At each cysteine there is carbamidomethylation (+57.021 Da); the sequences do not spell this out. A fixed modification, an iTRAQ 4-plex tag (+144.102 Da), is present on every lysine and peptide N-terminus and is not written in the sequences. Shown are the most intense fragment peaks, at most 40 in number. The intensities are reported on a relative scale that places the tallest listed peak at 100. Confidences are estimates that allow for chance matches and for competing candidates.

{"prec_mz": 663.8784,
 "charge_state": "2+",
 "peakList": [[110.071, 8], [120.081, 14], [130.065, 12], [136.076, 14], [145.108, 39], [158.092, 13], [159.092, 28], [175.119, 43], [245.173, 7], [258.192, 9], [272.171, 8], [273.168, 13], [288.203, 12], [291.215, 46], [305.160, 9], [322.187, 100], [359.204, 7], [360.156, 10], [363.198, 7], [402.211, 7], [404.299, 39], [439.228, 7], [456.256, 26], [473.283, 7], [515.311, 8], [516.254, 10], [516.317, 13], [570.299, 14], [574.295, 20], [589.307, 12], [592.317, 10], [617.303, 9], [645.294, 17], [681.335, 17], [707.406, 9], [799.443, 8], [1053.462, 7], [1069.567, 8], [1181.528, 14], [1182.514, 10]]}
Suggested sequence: ITNFSTDIK (prob. 99%)
Elemental formula: C54[13C]6H99N13[15N]2O18 | Theoretical neutral mass: 1325.7435 Da | Precursor error: -0.9 ppm | Backbone bonds with an ion: 5 of 8 | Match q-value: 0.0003 | Source protein: Plastin-2 (Lcp1, Q61233) | Residues: 286-294 | Stretches of unproven order: T2-N3, S5-D7
Fragment ions:
120.081 imm F
145.108 cleaved tag
258.192 b1
291.215 y1
404.299 y2
456.256 b3-NH3
473.283 b3
707.406 y5
1069.567 y8

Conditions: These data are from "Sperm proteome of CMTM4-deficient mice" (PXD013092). Species: Mus musculus. Experimental condition: material: sperm; itraq mix: Cmtm4 knockout and wild type. The peptides come from proteins digested with trypsin. Spectrometer: Q Exactive.